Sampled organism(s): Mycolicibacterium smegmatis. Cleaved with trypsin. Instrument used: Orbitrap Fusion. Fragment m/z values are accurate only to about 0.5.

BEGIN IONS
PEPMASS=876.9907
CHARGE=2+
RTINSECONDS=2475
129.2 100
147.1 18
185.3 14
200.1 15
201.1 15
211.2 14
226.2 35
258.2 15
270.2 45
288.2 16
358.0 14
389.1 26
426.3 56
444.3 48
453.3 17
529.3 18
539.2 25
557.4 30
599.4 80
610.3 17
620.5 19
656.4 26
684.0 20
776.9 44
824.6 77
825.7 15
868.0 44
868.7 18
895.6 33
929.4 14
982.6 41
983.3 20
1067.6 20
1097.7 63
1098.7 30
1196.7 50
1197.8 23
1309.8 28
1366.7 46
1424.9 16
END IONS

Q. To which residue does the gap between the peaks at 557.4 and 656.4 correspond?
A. The spacing comes out at 99.0. That corresponds to valine (V), residue mass 99.1.

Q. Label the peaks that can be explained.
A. 147.1 y1+, 389.1 y3+, 599.4 y5+, 824.6 y7+, 895.6 y8+, 982.6 y9+, 1097.7 y10+, 1196.7 y11+, 1309.8 y12+, 1424.9 y13+, 776.9 y14++, 201.1 b2+, 444.3 b4+, 557.4 b5+, 656.4 b6+, 929.4 b9+, 129.2 y1-H2O+, 258.2 y2-H2O+, 426.3 b4-H2O+, 539.2 b5-H2O+, 529.3 a5+, 868.0 parent-H2O++, 825.7 y7+ M+1, 1098.7 y10+ M+1, 1197.8 y11+ M+1

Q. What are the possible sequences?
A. EAKDLVDSAPKPLLEK
Confidence: very high, 99%